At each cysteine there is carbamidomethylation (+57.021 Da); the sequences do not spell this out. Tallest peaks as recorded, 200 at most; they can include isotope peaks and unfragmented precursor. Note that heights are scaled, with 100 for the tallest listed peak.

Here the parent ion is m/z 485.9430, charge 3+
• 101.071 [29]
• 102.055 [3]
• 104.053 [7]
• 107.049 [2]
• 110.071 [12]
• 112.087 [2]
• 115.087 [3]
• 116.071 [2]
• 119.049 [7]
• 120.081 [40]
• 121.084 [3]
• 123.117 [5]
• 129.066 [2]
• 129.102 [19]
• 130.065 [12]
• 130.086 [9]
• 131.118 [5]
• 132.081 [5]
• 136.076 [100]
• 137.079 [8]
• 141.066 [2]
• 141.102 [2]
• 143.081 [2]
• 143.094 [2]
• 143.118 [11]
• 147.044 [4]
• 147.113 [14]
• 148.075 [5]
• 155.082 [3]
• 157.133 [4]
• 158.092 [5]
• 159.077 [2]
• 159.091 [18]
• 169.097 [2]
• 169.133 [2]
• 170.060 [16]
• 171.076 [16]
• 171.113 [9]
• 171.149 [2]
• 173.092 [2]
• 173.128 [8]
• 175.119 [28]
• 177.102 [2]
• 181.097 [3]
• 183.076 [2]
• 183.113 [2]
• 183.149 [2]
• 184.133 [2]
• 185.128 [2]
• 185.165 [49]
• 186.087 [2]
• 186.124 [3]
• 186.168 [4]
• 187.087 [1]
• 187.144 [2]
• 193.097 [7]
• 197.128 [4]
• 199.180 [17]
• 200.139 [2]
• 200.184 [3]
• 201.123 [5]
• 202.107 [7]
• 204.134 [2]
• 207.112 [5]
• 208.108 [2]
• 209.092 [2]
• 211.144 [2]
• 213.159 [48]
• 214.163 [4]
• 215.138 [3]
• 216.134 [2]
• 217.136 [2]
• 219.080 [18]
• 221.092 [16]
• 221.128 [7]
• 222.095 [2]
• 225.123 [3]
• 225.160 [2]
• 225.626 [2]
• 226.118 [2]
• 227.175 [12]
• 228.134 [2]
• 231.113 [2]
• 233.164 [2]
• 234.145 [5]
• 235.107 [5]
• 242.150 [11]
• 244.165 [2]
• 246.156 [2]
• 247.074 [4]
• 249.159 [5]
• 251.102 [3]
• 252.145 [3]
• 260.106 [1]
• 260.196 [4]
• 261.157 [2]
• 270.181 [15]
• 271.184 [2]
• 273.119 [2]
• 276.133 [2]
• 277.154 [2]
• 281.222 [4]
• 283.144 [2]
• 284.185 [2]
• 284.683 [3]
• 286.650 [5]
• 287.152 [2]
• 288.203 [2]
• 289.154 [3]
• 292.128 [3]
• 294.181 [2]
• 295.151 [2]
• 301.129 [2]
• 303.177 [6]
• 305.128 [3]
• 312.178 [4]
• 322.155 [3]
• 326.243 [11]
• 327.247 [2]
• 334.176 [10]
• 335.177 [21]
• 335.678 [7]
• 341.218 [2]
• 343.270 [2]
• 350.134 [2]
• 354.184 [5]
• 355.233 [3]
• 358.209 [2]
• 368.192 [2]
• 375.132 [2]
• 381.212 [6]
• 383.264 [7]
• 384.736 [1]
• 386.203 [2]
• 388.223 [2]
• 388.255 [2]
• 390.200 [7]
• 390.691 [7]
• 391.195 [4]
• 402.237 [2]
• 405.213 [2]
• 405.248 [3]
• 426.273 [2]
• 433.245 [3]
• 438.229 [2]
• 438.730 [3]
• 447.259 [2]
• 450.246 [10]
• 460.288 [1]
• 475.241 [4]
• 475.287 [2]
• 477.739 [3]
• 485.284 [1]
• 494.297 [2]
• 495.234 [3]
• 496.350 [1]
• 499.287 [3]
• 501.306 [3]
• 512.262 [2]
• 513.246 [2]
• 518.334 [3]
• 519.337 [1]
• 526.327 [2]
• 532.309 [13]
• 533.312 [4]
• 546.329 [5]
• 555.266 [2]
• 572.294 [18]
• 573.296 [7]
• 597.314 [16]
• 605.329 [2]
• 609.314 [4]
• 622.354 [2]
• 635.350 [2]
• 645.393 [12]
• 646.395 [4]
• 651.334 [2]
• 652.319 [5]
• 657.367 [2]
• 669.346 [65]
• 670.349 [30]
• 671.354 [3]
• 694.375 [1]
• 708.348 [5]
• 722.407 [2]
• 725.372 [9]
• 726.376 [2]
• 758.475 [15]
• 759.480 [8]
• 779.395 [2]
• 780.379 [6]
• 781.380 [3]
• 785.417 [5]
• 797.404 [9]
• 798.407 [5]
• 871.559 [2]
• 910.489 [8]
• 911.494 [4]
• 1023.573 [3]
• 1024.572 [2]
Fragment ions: 101.071 immonium Q, 110.071 immonium H, 112.087 immonium R-NH3, 136.076 immonium Y, 137.079 immonium Y 13C, 158.092 y1-NH3, 175.119 y1, 193.097 a2, 221.092 b2, 222.095 b2 13C, 270.181 internal GIV, 271.184 internal GIV 13C, 286.650 y4^2+, 287.152 y4^2+ 13C, 295.151 y2-NH3, 312.178 y2, 326.243 internal IVL, 327.247 internal IVL 13C, 334.176 b3, 335.177 y5^2+, 335.678 y5^2+ 13C, 355.233 internal LLQ, 383.264 internal GIVL, 390.691 y6-NH3^2+, 391.195 y6-NH3^2+ 13C, 405.248 a4, 433.245 b4, 475.241 y3, 495.234 internal PPYH, 518.334 a5, 519.337 a5 13C, 546.329 b5, 555.266 y4-NH3, 572.294 y4, 573.296 y4 13C, 652.319 y5-NH3, 669.346 y5, 670.349 y5 13C, 671.354 y5 13C2, 780.379 y6-NH3, 781.380 y6-NH3 13C, 797.404 y6, 798.407 y6 13C, 910.489 y7, 911.494 y7 13C, 1023.573 y8, 1024.572 y8 13C
Matches: {"YGIVLLQPPYHR": 0.99}
Error: +2.6 ppm; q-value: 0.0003; Stretches of unproven order: Y1-G2

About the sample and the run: Digestion was done with trypsin. Instrument: Q Exactive; fragmentation: HCD.